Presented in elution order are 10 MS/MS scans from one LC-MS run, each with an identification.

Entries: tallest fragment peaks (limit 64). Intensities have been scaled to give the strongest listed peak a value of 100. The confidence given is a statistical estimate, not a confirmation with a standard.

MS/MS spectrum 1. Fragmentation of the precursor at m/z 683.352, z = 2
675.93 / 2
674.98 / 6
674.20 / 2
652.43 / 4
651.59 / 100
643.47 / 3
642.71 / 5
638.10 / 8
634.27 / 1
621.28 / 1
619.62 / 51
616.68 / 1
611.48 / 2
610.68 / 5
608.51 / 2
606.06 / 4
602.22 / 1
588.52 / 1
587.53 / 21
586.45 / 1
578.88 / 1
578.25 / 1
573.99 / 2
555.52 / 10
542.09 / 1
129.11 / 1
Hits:
1) M[Oxidation]RAEM[Oxidation]ELGLRK [strong, 90%]
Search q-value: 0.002
Observed mass: 1364.689 Da
Order not fixed by the main ion series: M1-M5, E6-K11
Marked peaks: 651.59 is b5; 652.43 is b5 M+1; 674.20 is parent-H2O(2+)

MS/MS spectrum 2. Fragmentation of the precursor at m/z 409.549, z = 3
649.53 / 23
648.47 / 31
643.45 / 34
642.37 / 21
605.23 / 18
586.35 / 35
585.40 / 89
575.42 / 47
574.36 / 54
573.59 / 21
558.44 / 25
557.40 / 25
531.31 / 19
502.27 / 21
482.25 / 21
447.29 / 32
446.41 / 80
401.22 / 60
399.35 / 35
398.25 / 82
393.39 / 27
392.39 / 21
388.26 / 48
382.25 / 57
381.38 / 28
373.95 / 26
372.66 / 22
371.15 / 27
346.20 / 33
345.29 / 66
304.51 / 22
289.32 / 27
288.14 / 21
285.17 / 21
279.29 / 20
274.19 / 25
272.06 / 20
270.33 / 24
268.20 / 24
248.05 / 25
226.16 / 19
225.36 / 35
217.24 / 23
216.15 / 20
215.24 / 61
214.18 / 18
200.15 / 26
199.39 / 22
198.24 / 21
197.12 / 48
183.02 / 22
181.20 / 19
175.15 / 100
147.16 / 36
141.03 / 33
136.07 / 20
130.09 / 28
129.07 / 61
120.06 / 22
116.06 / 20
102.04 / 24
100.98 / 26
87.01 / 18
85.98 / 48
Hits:
1) QRLPM[Oxidation]PSPER [very strong, 99%]
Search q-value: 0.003
Observed mass: 1225.625 Da
Order not fixed by the main ion series: Q1-R2, P4-M5, P6-S7, P8-E9
Marked peaks: 85.98 is imm. L/I; 175.15 is y1; 268.20 is b2-NH3; 285.17 is b2; 398.25 is b3; 401.22 is y3; 585.40 is y5; 586.35 is y5 M+1; 642.37 is b5

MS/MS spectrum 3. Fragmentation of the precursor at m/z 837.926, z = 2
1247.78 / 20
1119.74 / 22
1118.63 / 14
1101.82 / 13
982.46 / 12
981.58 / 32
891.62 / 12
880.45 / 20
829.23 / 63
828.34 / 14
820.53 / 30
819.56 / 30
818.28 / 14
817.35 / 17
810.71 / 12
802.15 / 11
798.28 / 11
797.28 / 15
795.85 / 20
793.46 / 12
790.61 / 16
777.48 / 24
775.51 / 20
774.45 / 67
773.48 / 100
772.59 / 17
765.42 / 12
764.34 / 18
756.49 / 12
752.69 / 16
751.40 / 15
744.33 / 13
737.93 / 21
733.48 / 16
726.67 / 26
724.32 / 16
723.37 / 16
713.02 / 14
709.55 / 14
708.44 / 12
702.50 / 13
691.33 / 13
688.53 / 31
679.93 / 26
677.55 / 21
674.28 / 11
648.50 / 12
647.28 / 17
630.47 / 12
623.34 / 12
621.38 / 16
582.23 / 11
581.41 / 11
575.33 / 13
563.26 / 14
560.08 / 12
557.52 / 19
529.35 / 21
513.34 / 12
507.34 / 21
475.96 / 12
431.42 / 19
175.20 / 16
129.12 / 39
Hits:
1) LSVKEHTEEDFKGR [very strong, 99%]
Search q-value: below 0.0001
Observed mass: 1673.837 Da
Order not fixed by the main ion series: L1-V3, E9-D10, F11-G13
Marked peaks: 175.20 is y1; 507.34 is y4; 529.35 is a5; 557.52 is b5; 560.08 is y9(2+); 677.55 is b6-NH3; 688.53 is y11(2+); 733.48 is y6-H2O; 751.40 is y6; 777.48 is b7-H2O; 829.23 is parent-H2O(2+); 880.45 is y7; 981.58 is y8; 982.46 is y8 M+1; 1118.63 is y9; 1247.78 is y10

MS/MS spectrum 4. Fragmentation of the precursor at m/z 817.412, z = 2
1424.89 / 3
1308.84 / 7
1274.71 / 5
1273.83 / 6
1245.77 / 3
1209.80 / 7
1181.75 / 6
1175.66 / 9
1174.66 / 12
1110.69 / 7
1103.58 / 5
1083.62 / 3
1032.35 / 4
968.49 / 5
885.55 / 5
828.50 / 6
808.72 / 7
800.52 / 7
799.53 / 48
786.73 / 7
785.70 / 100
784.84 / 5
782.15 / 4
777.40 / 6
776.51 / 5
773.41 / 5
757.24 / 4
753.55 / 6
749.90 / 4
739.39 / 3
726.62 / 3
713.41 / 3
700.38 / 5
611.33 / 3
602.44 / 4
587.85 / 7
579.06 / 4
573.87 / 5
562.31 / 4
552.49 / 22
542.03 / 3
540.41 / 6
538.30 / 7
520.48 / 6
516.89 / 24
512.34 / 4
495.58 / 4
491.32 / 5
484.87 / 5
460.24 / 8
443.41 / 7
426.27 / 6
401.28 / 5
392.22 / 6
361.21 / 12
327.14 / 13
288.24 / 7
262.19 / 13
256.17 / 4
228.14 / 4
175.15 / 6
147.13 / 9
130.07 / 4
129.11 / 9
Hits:
1) RAAQLC[Carbamidomethyl]GAGM[Oxidation]AAVVDK [very strong, 99%]
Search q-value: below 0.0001
Observed mass: 1632.809 Da
Order not fixed by the main ion series: R1-A2, A3-L5, G7-A8
Marked peaks: 129.11 is a1 or y1-H2O; 147.13 is y1; 228.14 is b2; 262.19 is y2; 361.21 is y3; 460.24 is y4; 512.34 is a5; 516.89 is b10(2+); 540.41 is b5; 552.49 is b11(2+); 602.44 is y6; 700.38 is b6; 828.50 is b8; 885.55 is b9; 1032.35 is b10; 1103.58 is b11; 1174.66 is b12; 1175.66 is b12 M+1

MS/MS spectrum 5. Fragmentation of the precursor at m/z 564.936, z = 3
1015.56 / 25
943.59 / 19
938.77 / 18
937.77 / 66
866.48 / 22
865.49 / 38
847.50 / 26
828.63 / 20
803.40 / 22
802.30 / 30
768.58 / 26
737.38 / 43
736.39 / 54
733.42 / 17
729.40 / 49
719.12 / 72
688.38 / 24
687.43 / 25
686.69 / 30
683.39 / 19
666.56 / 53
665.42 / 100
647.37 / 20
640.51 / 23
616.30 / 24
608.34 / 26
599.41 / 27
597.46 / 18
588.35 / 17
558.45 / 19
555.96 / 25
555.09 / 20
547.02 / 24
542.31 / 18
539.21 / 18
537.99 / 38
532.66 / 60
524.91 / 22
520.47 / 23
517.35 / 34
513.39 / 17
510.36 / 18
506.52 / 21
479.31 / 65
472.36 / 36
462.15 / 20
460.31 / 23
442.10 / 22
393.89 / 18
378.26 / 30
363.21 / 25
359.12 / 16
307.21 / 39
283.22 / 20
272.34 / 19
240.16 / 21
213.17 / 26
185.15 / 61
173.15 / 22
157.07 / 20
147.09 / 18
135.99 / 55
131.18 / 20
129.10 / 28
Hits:
1) VLPM[Oxidation]NTGVEAGETAC[Carbamidomethyl]K [very strong, 99%]
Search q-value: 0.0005
Observed mass: 1691.786 Da
Order not fixed by the main ion series: V1-L2, P3-G7
Marked peaks: 147.09 is y1; 185.15 is a2; 213.17 is b2; 240.16 is y4(2+); 307.21 is y2; 378.26 is y3; 479.31 is y4; 608.34 is y5; 647.37 is y6-H2O; 665.42 is y6; 666.56 is y6 M+1; 729.40 is b7; 736.39 is y7; 828.63 is b8; 865.49 is y8; 866.48 is y8 M+1

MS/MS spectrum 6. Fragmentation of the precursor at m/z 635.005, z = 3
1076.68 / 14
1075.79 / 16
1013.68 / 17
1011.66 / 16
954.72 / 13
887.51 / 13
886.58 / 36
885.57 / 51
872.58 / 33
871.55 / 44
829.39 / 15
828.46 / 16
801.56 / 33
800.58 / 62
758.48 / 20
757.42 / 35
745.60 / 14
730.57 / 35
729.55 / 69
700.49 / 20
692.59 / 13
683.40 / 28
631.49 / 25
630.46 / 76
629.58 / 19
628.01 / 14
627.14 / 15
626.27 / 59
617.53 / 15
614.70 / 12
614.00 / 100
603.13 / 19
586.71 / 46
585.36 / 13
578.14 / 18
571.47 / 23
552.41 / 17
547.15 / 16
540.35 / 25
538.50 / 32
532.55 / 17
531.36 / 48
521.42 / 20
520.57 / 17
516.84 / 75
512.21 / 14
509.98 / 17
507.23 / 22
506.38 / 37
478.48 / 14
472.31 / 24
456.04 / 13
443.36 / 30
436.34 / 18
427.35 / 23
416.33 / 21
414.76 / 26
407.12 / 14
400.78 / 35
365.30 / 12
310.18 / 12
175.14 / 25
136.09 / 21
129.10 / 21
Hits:
1) RAAQLC[Carbamidomethyl]GAGM[Oxidation]AAVVDKIR [very strong, 99%]
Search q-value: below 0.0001
Observed mass: 1901.993 Da
Order not fixed by the main ion series: R1-Q4, K16-I17
Marked peaks: 129.10 is a1; 175.14 is y1; 365.30 is y6(2+); 400.78 is y7(2+); 414.76 is b8(2+); 416.33 is y3; 427.35 is b4; 436.34 is y8(2+); 443.36 is b9(2+); 509.98 is y9(2+); 516.84 is b10(2+); 531.36 is y4; 532.55 is y4 M+1; 538.50 is y10(2+); 540.35 is b5; 552.41 is b11(2+); 630.46 is y5; 631.49 is y5 M+1; 683.40 is b6-NH3; 700.49 is b6; 729.55 is y6; 730.57 is y6 M+1; 757.42 is b7; 758.48 is b7 M+1; 800.58 is y7; 801.56 is y7 M+1; 828.46 is b8; 871.55 is y8; 885.57 is b9; 886.58 is b9 M+1

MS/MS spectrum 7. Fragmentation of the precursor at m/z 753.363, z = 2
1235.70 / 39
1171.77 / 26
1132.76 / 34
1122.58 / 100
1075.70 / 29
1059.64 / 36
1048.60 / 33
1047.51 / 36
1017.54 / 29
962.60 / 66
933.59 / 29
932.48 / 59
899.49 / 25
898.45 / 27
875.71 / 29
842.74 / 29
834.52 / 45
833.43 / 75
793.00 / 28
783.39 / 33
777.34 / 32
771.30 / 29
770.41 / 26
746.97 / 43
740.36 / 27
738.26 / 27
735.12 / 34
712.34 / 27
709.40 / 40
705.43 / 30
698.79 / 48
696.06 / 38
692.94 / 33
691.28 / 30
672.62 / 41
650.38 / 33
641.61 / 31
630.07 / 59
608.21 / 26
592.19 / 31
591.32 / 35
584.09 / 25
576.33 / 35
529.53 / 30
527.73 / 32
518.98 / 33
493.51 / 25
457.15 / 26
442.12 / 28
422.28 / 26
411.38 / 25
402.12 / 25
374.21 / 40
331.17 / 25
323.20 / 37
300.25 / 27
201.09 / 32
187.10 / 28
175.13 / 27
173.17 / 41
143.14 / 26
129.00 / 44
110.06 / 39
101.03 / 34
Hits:
1) AAQLC[Carbamidomethyl]GAGM[Oxidation]AAVVDR [very strong, 99%]
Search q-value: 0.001
Observed mass: 1504.711 Da
Order not fixed by the main ion series: G6-A7, M9-D14
Marked peaks: 143.14 is b2; 175.13 is y1; 712.34 is b8-NH3; 777.34 is y7; 834.52 is y8; 962.60 is y10; 1122.58 is y11; 1235.70 is y12

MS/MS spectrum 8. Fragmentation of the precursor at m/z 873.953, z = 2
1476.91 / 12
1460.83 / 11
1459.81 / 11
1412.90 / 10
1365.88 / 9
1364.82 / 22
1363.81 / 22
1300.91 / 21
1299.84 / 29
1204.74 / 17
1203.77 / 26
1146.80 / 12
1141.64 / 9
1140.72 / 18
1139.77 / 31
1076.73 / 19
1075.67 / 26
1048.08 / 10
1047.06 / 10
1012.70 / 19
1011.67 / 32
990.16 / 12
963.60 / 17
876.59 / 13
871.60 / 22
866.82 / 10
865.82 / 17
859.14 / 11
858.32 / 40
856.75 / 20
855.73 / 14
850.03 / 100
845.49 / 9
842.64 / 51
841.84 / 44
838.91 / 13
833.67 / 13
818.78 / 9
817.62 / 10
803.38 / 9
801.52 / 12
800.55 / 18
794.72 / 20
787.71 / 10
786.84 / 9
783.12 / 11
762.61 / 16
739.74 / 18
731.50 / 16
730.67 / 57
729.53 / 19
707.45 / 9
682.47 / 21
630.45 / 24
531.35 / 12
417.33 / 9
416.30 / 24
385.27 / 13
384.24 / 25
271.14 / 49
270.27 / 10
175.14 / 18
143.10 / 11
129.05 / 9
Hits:
1) AAQLC[Carbamidomethyl]GAGM[Oxidation]AAVVDKIR [very strong, 99%]
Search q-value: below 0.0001
Observed mass: 1745.891 Da
Order not fixed by the main ion series: G8-M9
Marked peaks: 143.10 is b2; 175.14 is y1; 270.27 is y2-H2O; 271.14 is b3; 384.24 is b4; 416.30 is y3; 417.33 is y3 M+1; 531.35 is y4; 630.45 is y5; 682.47 is y13(2+); 729.53 is y6; 730.67 is b15(2+); 800.55 is y7; 801.52 is y7 M+1; 871.60 is y8; 1075.67 is y10; 1076.73 is y10 M+1; 1146.80 is y11; 1203.77 is y12; 1204.74 is y12 M+1; 1363.81 is y13; 1364.82 is y13 M+1; 1459.81 is b15; 1460.83 is b15 M+1; 1476.91 is y14

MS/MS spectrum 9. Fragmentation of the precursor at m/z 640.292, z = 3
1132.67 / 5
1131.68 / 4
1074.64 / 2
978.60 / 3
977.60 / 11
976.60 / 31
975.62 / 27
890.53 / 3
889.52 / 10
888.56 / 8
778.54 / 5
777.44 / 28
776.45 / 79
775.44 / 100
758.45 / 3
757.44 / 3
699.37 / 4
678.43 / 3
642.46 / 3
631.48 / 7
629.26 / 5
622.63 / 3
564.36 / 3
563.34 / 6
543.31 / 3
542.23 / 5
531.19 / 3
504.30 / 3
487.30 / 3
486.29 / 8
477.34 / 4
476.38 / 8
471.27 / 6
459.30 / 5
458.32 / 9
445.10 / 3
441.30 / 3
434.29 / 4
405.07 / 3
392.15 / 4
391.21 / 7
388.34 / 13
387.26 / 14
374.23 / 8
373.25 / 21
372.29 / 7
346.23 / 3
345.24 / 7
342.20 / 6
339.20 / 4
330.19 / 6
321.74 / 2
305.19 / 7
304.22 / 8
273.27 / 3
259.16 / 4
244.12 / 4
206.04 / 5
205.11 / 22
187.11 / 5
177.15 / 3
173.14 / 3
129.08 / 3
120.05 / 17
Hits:
1) VDPSLM[Oxidation]EDSDDGPSLPTK [strong, 90%]
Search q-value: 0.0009
Observed mass: 1917.854 Da
Order not fixed by the main ion series: V1-E7, D8-D11, P13-S14, P16-K18
Marked peaks: 129.08 is y1-H2O; 187.11 is a2; 345.24 is y3; 441.30 is y4-NH3; 458.32 is y4; 642.46 is y6; 699.37 is y7; 1131.68 is y11

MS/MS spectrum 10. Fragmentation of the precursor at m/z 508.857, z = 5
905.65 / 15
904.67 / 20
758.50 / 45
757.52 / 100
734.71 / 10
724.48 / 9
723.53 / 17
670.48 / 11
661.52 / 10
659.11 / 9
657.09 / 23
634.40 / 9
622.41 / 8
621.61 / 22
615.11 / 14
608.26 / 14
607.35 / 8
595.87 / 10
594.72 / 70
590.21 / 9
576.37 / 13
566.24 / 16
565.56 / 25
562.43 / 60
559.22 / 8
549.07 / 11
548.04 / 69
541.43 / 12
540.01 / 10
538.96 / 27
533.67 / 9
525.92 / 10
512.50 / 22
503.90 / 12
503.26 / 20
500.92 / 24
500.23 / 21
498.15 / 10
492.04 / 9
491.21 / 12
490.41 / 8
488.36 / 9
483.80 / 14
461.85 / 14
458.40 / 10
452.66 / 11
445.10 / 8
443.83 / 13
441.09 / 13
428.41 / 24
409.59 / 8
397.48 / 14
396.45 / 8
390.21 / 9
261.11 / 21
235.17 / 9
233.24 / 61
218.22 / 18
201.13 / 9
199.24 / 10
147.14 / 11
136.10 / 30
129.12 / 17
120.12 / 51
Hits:
1) VDLRDHGETAFAVYDKFSVGDAK [strong, 90%]
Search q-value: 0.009
Observed mass: 2539.249 Da
Order not fixed by the main ion series: V1-G7, V13-F17, S18-V19, G20-D21
Marked peaks: 120.12 is imm. F; 129.12 is y1-H2O; 136.10 is imm. Y; 147.14 is y1; 201.13 is y2-NH3; 218.22 is y2; 390.21 is y4; 397.48 is b7(2+); 461.85 is b8(2+); 512.50 is b9(2+); 548.04 is b10(2+); 559.22 is y6-NH3; 576.37 is y6; 615.11 is y11(2+); 621.61 is b11(2+); 657.09 is b12(2+)

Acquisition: The proteins underwent trypsin digestion. Measured on Orbitrap Eclipse. MS2 resolution: low (0.5 m/z tolerance).